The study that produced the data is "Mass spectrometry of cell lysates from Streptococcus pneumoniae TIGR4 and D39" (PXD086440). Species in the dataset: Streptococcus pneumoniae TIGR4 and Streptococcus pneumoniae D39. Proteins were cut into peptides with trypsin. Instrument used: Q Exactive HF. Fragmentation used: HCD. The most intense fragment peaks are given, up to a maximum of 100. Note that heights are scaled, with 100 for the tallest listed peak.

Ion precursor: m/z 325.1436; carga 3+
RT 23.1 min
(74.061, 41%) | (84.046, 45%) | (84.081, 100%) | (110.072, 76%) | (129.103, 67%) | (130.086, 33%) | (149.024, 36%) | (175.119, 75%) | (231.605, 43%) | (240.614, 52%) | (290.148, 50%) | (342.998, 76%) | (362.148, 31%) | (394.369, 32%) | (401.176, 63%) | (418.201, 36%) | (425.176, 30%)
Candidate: GEHTMQDR [secure, 99%]
Modifications: none
Precursor mass error: +0.7 ppm
Matched intensity: 47%
Backbone bonds with an ion: 4 of 7
Organism: Streptococcus pneumoniae
Neutral mass: 972.409 Da
Marked peaks:
m/z 175.119: y1 +R
m/z 290.148: y2 +D
m/z 418.201: y3 +Q
m/z 425.176: b4
m/z 401.176: y3-NH3
m/z 74.061: imm(T)
m/z 84.046: imm(E-H2O)
m/z 110.072: imm(H)